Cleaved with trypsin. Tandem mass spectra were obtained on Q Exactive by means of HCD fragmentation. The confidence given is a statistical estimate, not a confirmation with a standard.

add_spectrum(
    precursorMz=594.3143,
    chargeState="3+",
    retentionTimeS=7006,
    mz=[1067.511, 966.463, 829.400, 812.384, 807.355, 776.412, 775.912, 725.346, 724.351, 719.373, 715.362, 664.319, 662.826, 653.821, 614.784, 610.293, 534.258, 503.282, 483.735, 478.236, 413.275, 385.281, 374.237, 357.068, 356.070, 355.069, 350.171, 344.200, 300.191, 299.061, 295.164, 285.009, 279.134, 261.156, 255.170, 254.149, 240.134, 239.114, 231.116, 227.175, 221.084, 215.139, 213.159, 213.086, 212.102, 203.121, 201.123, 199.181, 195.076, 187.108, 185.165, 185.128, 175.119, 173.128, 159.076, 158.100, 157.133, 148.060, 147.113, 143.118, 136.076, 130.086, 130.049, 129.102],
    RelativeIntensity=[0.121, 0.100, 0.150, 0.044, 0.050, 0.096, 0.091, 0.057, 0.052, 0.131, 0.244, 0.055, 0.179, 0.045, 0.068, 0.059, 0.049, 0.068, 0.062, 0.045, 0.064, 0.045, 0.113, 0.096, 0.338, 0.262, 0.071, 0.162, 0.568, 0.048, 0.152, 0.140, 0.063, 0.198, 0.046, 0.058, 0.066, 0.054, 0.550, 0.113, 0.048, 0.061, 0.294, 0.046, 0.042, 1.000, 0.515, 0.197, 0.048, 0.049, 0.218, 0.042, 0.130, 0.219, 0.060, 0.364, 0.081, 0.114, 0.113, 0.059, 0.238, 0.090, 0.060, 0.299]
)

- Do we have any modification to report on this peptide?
  Modifications to report: none.

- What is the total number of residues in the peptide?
  Residues: 17.

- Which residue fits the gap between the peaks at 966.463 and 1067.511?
  Taking the difference yields 101.048, in agreement with threonine (T), residue mass 101.048.

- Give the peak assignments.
    147.11 y1
  261.16 y3
  374.24 y4
  503.28 y5
  715.36 y7
  829.40 y8
  966.46 y9
  483.74 y9++
  1067.51 y10
  534.26 y10++
  662.83 y13++
  719.37 y14++
  775.91 y15++
  231.12 b2
  344.20 b3
  129.10 y1-H2O
  130.09 y1-NH3
  187.11 y2-NH3
  812.38 y8-NH3
  653.82 y13-H2O++
  203.12 a2
  776.41 y15++ 13C

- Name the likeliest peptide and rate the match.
  MVILGTVTHNPDELGGK - near certain

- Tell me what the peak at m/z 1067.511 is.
  Identity of m/z 1067.511: y10 - the last 10 residues (THNPDELGGK), charge 1+.